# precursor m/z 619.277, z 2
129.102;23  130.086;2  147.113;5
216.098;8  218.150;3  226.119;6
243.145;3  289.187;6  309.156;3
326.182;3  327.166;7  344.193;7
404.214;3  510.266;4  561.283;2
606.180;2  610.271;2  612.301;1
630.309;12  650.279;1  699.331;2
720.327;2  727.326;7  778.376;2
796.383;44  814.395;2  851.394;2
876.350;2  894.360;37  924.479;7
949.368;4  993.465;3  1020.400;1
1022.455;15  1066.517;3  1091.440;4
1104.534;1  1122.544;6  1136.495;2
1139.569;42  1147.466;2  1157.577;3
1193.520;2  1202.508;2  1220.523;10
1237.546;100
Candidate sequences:
* TNKPS(+79.97)PEDAAK (99%)
Molecular formula: C48H81N14O22P
Calculated mass: 1236.5387 Da
Matched intensity: 77%
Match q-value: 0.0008
Organism: Exaiptasia diaphana
Residues whose order the peaks leave open: P4-S5, P6-E7
Peak identities:
* 129.102 = y1-H2O
* 130.086 = y1-NH3
* 147.113 = y1
* 216.098 = b2
* 218.150 = y2
* 243.145 = NK internal
* 289.187 = y3
* 326.182 = b3-H2O
* 327.166 = b3-NH3
* 344.193 = b3
* 404.214 = y4
* 510.266 = b5-H3PO4
* 606.180 = PS(+79.97)PED internal
* 610.271 = p-H2O++
* 612.301 = y6-H2O
* 630.309 = y6
* 699.331 = y7-H3PO4
* 796.383 = y8-H3PO4
* 851.394 = b8-H3PO4
* 876.350 = y8-H2O
* 894.360 = y8
* 924.479 = y9-H3PO4
* 949.368 = b8
* 993.465 = b10-H3PO4
* 1020.400 = b9
* 1022.455 = y9
* 1091.440 = b10
* 1136.495 = y10
* 1237.546 = p

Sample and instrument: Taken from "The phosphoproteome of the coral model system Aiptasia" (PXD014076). The sample was taken from Exaiptasia diaphana. The sample: material: whole anemones; extract: TiO2 phosphopeptide enrichment after high pH fractionation. The proteins were cleaved with trypsin. These are deconvoluted peaks, so an ion of higher charge, the precursor included, can appear at its 1+ m/z.